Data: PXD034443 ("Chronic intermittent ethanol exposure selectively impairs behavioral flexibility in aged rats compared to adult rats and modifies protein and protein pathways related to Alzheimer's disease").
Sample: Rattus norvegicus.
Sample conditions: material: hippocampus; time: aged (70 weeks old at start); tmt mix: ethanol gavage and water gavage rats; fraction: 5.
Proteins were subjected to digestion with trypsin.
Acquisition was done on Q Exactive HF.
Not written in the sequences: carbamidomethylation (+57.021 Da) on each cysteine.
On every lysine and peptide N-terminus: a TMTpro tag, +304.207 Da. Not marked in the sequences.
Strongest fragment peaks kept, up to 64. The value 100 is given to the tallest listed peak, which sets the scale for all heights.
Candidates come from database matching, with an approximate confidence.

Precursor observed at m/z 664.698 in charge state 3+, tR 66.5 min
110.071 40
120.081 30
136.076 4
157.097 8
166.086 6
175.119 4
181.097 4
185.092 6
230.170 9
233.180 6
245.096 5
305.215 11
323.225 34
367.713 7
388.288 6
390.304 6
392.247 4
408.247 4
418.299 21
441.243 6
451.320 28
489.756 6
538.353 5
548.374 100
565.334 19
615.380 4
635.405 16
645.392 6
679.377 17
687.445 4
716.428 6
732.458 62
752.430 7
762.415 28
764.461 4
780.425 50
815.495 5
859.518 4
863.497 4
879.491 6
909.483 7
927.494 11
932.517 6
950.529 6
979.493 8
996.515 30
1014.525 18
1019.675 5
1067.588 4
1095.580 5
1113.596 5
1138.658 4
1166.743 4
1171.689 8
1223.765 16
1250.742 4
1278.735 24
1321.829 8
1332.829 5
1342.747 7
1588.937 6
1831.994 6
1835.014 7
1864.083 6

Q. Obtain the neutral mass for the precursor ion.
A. The calculation (m/z − 1.00728) × 3 returns 1991.072 Da.

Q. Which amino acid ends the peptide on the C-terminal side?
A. Lysine, i.e. K.

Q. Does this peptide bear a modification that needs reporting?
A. Yes; oxidation on M2 and oxidation on M8.

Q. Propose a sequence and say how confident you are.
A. IM[Oxidation]NTFSVM[Oxidation]PSPK, 0.99

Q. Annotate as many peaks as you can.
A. y1 (451.320); y2 (548.374); y3 (635.405); y4 (732.458); y5 (879.491); b1 (418.299); b2 (565.334); b3 (679.377); b4 (780.425); b5 (927.494); b6 (1014.525); b7 (1113.596); y5-CH4SO (815.495); b3-CH4SO (615.380); b4-CH4SO (716.428); b4-H2O (762.415); b5-CH4SO (863.497); b5-H2O (909.483); b6-CH4SO (950.529); b6-H2O (996.515); b7-H2O (1095.580); a1 (390.304); a4 (752.430); int(PS-CO) (157.097); int(PS) (185.092); int(M[Oxidation]P) (245.096); Imm-F (120.081); intact tag (305.215)

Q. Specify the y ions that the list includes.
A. y1, y2, y3, y4 and y5.

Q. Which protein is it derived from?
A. Tubulin beta-2A chain (Tubb2a, P85108), residues 163 to 174 (other genes whose proteins hold it: 3).

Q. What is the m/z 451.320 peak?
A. It is y1 at m/z 451.320: the last residue (K), charge 1+.